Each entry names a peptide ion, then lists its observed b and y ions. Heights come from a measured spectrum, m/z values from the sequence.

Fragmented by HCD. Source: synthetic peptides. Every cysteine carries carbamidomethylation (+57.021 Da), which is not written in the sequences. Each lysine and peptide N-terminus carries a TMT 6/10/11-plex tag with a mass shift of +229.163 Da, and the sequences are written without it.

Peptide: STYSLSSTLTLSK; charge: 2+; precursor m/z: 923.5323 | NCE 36
317.202|47 "b1"
376.276|84 "y1"
418.250|54 "b2"
463.308|100 "y2"
576.392|46 "y3"
581.313|48 "b3"
668.345|81 "b4"
677.440|61 "y4"
781.429|45 "b5"
790.524|32 "y5"
868.461|34 "b6"
891.571|24 "y6"
955.493|19 "b7"
978.603|24 "y7"
1056.541|24 "b8"
1065.635|41 "y8"
1169.625|18 "b9"
1178.719|14 "y9"
1265.751|18 "y10"
1270.673|18 "b10"
1383.757|4 "b11"
1428.815|7 "y11"
1470.789|4 "b12"
1529.862|5 "y12"

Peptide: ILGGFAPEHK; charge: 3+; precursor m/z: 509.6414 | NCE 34
257.171|80 "y2^2+"
321.692|9 "y3^2+"
343.254|12 "b1"
370.219|100 "y4^2+"
376.276|52 "y1"
405.737|16 "y5^2+"
456.338|9 "b2"
513.335|58 "y2"
536.293|2 "y8^2+"
570.381|50 "b4"
576.324|3 "b9^2+"
592.835|4 "y9^2+"
642.377|19 "y3"
717.450|72 "b5"
739.430|41 "y4"
788.487|60 "b6"
810.467|3 "y5"
1014.582|9 "b8"

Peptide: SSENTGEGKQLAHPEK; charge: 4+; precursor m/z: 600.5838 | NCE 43
301.689|27 "y3^2+"
317.202|6 "b1"
370.219|5 "y4^2+"
376.276|50 "y1"
404.234|6 "b2"
505.318|38 "y2"
526.309|1 "y7^2+"
533.277|14 "b3"
602.371|100 "y3"
647.320|16 "b4"
674.859|21 "b9^2+"
675.353|13 "b15^3+"
733.448|1 "y9^2+"
738.888|41 "b10^2+"
748.367|7 "b5"
795.430|26 "b11^2+"
805.389|6 "b6"
810.467|3 "y5"
830.949|20 "b12^2+"
899.478|2 "b13^2+"
934.432|4 "b7"
991.453|1 "b8"

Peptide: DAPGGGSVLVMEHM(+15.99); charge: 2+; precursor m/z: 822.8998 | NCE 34
166.053|9 "y1"
303.112|38 "y2"
345.197|80 "b1"
416.234|64 "b2"
432.155|5 "y3"
513.287|5 "b3"
563.195|12 "y4"
570.308|11 "b4"
627.330|10 "b5"
662.264|5 "y5"
684.351|17 "b6"
740.377|4 "b13^2+"
771.383|74 "b7"
775.348|2 "y6"
870.452|100 "b8"
983.536|79 "b9"
1082.604|41 "b10"
1213.645|9 "b11"
1229.565|2 "y12"
1342.687|11 "b12"

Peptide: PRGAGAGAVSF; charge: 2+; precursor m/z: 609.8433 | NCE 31
166.086|24 "y1"
253.118|54 "y2"
352.187|2 "y3"
370.224|2 "b6^2+"
398.735|10 "b7^2+"
434.254|85 "b8^2+"
483.788|100 "b9^2+"
527.304|77 "b10^2+"
611.383|1 "b4"
668.404|2 "b5"
739.441|4 "b6"
796.463|11 "b7"
867.500|63 "b8"
966.568|38 "b9"
1053.600|6 "b10"

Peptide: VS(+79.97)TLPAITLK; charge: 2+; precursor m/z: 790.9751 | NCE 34
329.239|41 "b1"
376.276|40 "y1"
436.294|2 "y6^2+"
489.360|18 "y2"
496.237|8 "b2"
590.407|33 "y3"
597.285|5 "b3"
703.492|13 "y4"
710.369|21 "b4"
774.529|7 "y5"
871.581|100 "y6"
878.459|3 "b6"
984.665|11 "y7"
991.543|4 "b7"
1085.713|15 "y8"
1252.712|2 "y9"

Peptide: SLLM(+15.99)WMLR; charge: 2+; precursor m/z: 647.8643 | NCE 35
175.119|100 "y1"
288.203|10 "y2"
317.202|36 "b1"
419.243|8 "y3"
430.286|38 "b2"
543.370|64 "b3"
690.406|44 "b4"
752.358|3 "y5"
865.442|3 "y6"
876.485|26 "b5"
978.526|5 "y7"
1007.526|15 "b6"
1120.610|8 "b7"

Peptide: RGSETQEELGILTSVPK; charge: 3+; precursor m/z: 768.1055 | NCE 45
237.168|3 "y2^2+"
330.187|5 "b4^2+"
376.276|31 "y1"
380.711|2 "b5^2+"
444.740|13 "b6^2+"
473.328|100 "y2"
509.262|25 "b7^2+"
530.325|1 "b3"
572.397|4 "y3"
573.783|35 "b8^2+"
630.325|7 "b9^2+"
658.836|15 "b10^2+"
715.378|3 "b11^2+"
760.477|6 "y5"
873.561|2 "y6"
888.474|5 "b6"
1017.516|8 "b7"
1146.559|11 "b8"
1259.643|2 "b9"
1316.664|10 "b10"

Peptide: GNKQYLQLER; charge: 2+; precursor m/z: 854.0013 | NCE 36
175.119|100 "y1"
287.192|5 "b1"
304.162|6 "y2"
401.235|6 "b2"
417.246|7 "y3"
525.311|22 "b5^2+"
545.304|13 "y4"
581.853|36 "b6^2+"
645.882|74 "b7^2+"
653.888|7 "y8^2+"
658.388|9 "y5"
702.424|31 "b8^2+"
710.909|8 "y9^2+"
758.492|8 "b3"
766.945|40 "b9^2+"
821.452|17 "y6"
886.551|18 "b4"
949.510|12 "y7"
1049.614|21 "b5"
1162.698|19 "b6"
1290.757|17 "b7"
1306.768|3 "y8"
1420.811|4 "y9"
1532.884|40 "b9"

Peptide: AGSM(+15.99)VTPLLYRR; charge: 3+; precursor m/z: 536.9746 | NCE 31
175.119|69 "y1"
247.645|3 "y3^2+"
301.207|9 "b1"
304.187|7 "y4^2+"
358.229|3 "b2"
409.256|100 "y6^2+"
445.261|18 "b3"
459.780|20 "y7^2+"
494.283|20 "y3"
509.314|12 "y8^2+"
592.296|68 "b4"
607.367|19 "y4"
654.858|6 "y11^2+"
691.365|39 "b5"
717.902|27 "b11^2+"
720.452|9 "y5"
792.412|25 "b6"
817.504|83 "y6"
918.552|9 "y7"
1002.549|3 "b8"
1017.620|2 "y8"
1115.633|2 "b9"